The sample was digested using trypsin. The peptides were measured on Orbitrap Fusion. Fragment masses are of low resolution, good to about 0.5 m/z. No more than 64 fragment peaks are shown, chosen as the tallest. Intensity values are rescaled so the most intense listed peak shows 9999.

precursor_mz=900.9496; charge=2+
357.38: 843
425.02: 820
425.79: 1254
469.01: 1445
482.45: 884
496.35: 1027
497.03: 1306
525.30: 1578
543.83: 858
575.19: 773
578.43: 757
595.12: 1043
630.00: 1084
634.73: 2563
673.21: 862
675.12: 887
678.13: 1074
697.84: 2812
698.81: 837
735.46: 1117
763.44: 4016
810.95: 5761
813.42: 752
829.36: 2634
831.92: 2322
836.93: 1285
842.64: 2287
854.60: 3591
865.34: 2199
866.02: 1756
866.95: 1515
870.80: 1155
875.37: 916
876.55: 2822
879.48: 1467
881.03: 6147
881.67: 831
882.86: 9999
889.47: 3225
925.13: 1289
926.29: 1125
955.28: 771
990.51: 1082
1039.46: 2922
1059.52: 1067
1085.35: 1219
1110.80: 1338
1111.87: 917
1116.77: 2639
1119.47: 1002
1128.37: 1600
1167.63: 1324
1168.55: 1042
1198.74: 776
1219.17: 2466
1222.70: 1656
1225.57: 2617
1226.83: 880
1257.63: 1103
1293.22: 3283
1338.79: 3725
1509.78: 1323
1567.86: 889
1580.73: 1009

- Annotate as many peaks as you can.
  763.44 = y(7); 876.55 = y(8); 1039.46 = y(9); 1110.80 = y(10); 1111.87 = y(10)+i; 1167.63 = b(10); 1168.55 = b(10)+i; 1225.57 = y(11); 1338.79 = y(12); 1567.86 = b(14)

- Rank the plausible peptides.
  YEAVIDAYLEGLETSK (confidence 0.99)

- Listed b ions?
  b10 and b14.

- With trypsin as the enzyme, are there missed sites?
  Count: 0.

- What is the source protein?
  Transaldolase (KP509_30G056600, A0A8T2R3M2), residues 272 to 287.